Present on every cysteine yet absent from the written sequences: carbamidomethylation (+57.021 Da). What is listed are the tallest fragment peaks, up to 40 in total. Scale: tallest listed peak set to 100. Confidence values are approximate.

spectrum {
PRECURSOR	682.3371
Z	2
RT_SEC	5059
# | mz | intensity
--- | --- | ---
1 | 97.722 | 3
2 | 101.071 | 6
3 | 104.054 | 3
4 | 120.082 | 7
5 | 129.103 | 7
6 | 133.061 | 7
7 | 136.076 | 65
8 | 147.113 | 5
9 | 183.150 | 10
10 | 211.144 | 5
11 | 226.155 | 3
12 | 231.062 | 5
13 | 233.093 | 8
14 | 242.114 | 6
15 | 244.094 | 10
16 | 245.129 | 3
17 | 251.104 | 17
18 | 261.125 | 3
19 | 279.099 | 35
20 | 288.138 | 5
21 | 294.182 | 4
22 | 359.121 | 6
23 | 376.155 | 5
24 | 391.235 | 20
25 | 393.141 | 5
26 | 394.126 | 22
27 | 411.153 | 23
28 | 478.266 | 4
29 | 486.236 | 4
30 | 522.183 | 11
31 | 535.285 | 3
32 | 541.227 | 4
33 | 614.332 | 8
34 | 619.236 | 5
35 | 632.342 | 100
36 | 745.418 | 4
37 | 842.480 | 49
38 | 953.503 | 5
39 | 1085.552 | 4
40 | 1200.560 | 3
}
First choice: YDDQPIPGSPFK - 0.99
Calculated monoisotopic mass: 1362.6456 Da; Precursor mass error: +10.3 ppm; Matched intensity: 84%; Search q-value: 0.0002; From protein: Calponin-homology (CH) domain-containing protein (NEMVEDRAFT_v1g239614, A7RNL3); Residues: 2042-2053; Species: Nematostella vectensis; Measured neutral mass: 1362.660 Da; Residues the ladder does not order: Y1-D2
Peak annotations: [(147.113, "y1"), (294.182, "y2"), (391.235, "y3"), (478.266, "y4"), (535.285, "y5"), (632.342, "y6"), (842.480, "y8"), (279.099, "b2"), (394.126, "b3"), (522.183, "b4"), (619.236, "b5"), (129.103, "y1-H2O"), (614.332, "y6-H2O"), (953.503, "y9-NH3"), (251.104, "a2"), (183.150, "PI-CO internal"), (211.144, "PI internal"), (231.062, "DD internal"), (242.114, "PGS internal"), (244.094, "DQ internal"), (245.129, "PF internal"), (359.121, "DDQ internal"), (486.236, "PGSPF internal"), (101.071, "immonium Q"), (120.082, "immonium F"), (136.076, "immonium Y")]

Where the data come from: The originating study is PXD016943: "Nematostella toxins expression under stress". The sample was prepared from Nematostella vectensis. Experimental condition: material: whole polyps (3 females pooled); strain: North Carolina population; treatment: control (20 °C, normal conditions). Cleavage enzyme: trypsin. The instrument in this experiment was Q Exactive; ions were fragmented by HCD.